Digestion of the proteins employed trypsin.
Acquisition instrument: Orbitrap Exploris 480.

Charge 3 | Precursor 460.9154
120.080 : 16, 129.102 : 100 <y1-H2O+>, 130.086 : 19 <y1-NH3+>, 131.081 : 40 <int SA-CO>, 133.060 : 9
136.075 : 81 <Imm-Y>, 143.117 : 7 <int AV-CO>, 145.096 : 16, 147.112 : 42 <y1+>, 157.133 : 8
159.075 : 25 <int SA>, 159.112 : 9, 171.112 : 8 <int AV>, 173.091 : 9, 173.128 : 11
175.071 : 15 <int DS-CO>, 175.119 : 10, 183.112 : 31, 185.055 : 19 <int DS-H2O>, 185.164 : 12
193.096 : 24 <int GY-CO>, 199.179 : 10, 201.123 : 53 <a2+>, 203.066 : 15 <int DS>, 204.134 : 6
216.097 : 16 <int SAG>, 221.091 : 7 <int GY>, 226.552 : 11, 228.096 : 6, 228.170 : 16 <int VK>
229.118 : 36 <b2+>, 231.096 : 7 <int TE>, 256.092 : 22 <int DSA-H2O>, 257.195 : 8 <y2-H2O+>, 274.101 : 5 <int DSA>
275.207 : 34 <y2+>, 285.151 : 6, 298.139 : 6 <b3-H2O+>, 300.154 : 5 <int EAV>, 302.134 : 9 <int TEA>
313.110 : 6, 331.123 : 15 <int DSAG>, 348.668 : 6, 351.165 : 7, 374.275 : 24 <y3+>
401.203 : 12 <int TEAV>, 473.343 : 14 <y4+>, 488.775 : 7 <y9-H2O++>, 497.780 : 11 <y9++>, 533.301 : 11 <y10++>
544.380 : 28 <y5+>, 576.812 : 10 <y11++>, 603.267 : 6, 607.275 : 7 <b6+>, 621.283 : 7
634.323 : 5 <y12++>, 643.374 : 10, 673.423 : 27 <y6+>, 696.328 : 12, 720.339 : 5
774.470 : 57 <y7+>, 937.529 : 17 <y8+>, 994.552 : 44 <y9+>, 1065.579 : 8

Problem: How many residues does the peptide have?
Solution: Length: 13 residues.

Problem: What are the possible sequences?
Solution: LDSAGYTEAVVKK
Confidence: secure, 99%

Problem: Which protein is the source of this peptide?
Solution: Protein translocase subunit SecD (secD, H9UE72), residues 80 to 92.

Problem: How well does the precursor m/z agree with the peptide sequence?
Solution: The calculated m/z is 460.9172, so the error is -3.8 ppm.

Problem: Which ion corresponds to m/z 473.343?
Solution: The peak at m/z 473.343 is assigned to y4+, which represents the last 4 residues (VVKK), charge 1+.